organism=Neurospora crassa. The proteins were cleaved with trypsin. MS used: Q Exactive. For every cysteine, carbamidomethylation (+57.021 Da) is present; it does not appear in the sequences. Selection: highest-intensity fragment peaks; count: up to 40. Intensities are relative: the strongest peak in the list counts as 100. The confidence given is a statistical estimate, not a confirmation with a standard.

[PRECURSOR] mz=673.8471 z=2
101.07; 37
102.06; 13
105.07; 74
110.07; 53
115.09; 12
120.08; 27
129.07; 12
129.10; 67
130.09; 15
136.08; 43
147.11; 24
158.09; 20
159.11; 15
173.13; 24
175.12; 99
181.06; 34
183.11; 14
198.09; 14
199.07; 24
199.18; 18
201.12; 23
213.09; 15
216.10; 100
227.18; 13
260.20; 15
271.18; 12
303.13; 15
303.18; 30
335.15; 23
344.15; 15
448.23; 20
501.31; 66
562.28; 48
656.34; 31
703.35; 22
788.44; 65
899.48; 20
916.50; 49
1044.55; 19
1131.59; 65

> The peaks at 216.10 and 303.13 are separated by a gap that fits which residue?
It works out to 87.03, which fits serine (S) (residue mass 87.03).

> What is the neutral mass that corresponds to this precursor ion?
1345.680 Da, which is the difference m/z − 1.00728 multiplied by 2.

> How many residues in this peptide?
11 residues long.

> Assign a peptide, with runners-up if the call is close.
{"SQSQQLLNLCR": "near certain, 99%"}

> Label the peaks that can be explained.
- immonium Q, 101.07
- y1-NH3, 158.09
- y1, 175.12
- b2-H2O, 198.09
- b2-NH3, 199.07
- internal LL-CO, 199.18
- b2, 216.10
- internal LL, 227.18
- b3, 303.13
- y2, 335.15
- y3, 448.23
- y4, 562.28
- y6, 788.44
- y7-NH3, 899.48
- y7, 916.50
- y8, 1044.55
- y9, 1131.59

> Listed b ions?
b2 and b3.

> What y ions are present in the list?
y1, y2, y3, y4, y6, y7, y8 and y9.

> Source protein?
TATA-binding protein-associated factor mot1 (crf8-1, U9W3M5), residues 846 to 856.